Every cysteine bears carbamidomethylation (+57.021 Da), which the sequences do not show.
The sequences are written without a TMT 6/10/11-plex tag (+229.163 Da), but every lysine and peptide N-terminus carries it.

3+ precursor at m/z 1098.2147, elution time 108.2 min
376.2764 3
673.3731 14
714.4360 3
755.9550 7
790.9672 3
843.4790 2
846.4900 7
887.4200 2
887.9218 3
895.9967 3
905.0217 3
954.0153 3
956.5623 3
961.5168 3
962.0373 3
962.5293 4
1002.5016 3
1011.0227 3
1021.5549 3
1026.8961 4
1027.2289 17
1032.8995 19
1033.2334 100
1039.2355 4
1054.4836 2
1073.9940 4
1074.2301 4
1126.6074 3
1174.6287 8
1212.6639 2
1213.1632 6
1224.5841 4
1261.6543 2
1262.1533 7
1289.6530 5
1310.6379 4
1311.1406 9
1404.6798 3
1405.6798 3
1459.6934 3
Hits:
- QTVDGIINKT(+79.97)S(+79.97)IDDNVDNNEIK (99%)
Modified residues: phosphorylation on T10 and phosphorylation on S11 | Elemental formula: C125[13C]12H231N32[15N]3O53P2 | Monoisotopic mass: 3291.6245 Da | Precursor mass error: -0.7 ppm | Explained intensity: 33% | Taxon: Plasmodium falciparum | Measured neutral mass: 3291.622 Da
Labelled peaks: y1 = 376.28, b4 = 673.37, b9^2 = 714.44, b10-H3PO4^2 = 755.96, b6 = 843.48, y5 = 846.49, b12-H3PO4^2 = 896.00, b7 = 956.56, y6 = 961.52, b13^2 = 1002.50, b14-H3PO4^2 = 1011.02, y8 = 1174.63, y18-H3PO4^2 = 1261.65, y18-H3PO4^2 13C = 1262.15, y9 = 1289.65, y18^2 = 1310.64, y18^2 13C = 1311.14, y10 = 1404.68, y10 13C = 1405.68, y21-NH3^2 = 1459.69

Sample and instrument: Material from Plasmodium falciparum 3D7 was analysed. Saponin-lysed schizont pellets, urea lysis, LysC/trypsin digestion, TMT10plex labelling and pooling, SMOAC (TiO2 then Fe-NTA) phosphopeptide enrichment, basic reversed-phase fractionation; Orbitrap Eclipse with HCD MS2 or SPS-MS3 acquisition. The sample: strain: 3D7 DiCre PP7-HA:loxP; material: schizonts (saponin-lysed parasite pellet); medium: RPMI 1640 with Albumax II in human erythrocytes; extract: SMOAC phosphopeptide enrichment, basic reversed-phase fractionation; tmt channels: vehicle (DMSO) vs rapamycin-induced PP7 disruption, 5 each; fraction: fraction 4. Protease for the digest: trypsin. Tandem mass spectra were obtained on Orbitrap Eclipse by means of CID fragmentation.